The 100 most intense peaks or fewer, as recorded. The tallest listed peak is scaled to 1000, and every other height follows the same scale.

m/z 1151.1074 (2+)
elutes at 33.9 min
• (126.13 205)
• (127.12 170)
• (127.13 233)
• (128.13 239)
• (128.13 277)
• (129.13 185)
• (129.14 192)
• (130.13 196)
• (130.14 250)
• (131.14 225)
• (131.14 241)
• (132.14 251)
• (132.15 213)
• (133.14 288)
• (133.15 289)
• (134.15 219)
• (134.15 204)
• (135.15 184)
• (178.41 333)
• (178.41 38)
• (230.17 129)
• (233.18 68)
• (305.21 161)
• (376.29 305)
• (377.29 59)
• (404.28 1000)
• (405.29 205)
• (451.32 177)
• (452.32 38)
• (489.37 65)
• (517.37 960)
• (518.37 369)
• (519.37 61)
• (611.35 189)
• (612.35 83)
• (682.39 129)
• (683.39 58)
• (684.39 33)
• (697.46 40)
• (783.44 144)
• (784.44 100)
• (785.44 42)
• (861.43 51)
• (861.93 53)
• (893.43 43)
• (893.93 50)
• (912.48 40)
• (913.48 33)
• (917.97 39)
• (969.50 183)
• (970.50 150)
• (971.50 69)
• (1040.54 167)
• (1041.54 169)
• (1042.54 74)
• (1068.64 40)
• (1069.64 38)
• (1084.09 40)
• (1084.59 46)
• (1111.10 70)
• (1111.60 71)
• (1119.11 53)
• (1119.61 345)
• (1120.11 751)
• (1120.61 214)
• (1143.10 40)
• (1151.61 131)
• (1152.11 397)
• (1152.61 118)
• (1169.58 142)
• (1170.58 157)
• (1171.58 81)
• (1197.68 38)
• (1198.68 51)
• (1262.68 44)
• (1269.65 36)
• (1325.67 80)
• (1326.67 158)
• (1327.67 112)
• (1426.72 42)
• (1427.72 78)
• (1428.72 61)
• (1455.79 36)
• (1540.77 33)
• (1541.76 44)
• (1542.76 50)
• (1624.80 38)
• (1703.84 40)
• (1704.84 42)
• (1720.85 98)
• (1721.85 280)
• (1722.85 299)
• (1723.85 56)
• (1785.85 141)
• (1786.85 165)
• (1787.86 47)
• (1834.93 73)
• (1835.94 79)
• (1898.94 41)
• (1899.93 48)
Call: (tmtpro)-VLPM(ox)NTGVEAGETAC(cam)K(tmtpro) [secure]
Molecular formula: C85[13C]14H167N21[15N]4O32S2
Precursor error: +0.0 ppm
Share of listed intensity explained: 67%
Backbone bonds with an ion: 13 of 15
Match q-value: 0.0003
Source protein: Ornithine aminotransferase, mitochondrial (OAT, P04181)
Protein positions: 136-151
Species: Homo sapiens
Observed mass: 2300.200 Da
Matched peaks: [(126.13, "reporter"), (127.12, "reporter"), (127.13, "reporter"), (128.13, "reporter"), (128.13, "reporter"), (129.13, "reporter"), (129.14, "reporter"), (130.13, "reporter"), (130.14, "reporter"), (131.14, "reporter"), (131.14, "reporter"), (132.14, "reporter"), (132.15, "reporter"), (133.14, "reporter"), (133.15, "reporter"), (134.15, "reporter"), (134.15, "reporter"), (135.15, "reporter"), (305.21, "intact tag"), (376.29, "a1"), (377.29, "a1 isotope"), (404.28, "b1"), (405.29, "b1 isotope"), (451.32, "y1"), (452.32, "y1 isotope"), (489.37, "a2"), (517.37, "b2"), (518.37, "b2 isotope"), (519.37, "b2 2nd isotope"), (611.35, "y2"), (612.35, "y2 isotope"), (682.39, "y3"), (683.39, "y3 isotope"), (684.39, "y3 2nd isotope"), (697.46, "b4-CH4SO"), (783.44, "y4"), (784.44, "y4 isotope"), (785.44, "y4 2nd isotope"), (912.48, "y5"), (913.48, "y5 isotope"), (969.50, "y6"), (970.50, "y6 isotope"), (971.50, "y6 2nd isotope"), (1040.54, "y7"), (1041.54, "y7 isotope"), (1042.54, "y7 2nd isotope"), (1068.64, "b8-CH4SO"), (1069.64, "b8-CH4SO isotope"), (1119.11, "p-CH4SO++"), (1169.58, "y8"), (1170.58, "y8 isotope"), (1171.58, "y8 2nd isotope"), (1197.68, "b9-CH4SO"), (1198.68, "b9-CH4SO isotope"), (1325.67, "y10"), (1426.72, "y11"), (1540.77, "y12"), (1541.76, "y12 isotope"), (1542.76, "y12 2nd isotope"), (1720.85, "y14-CH4SO")]

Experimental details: Derived from Homo sapiens. Conditions of this sample: strain: HCT116; material: cell lysate; extract: soluble fraction after 48-58 °C heat gradient; multiplexed treatments: water control, O-acetyl-ADP-ribose, ADP-ribose, nicotinamide, NAD, AMP (1 mM each). The proteins were cleaved with trypsin. Instrument: Orbitrap Fusion Lumos (fragmentation by HCD).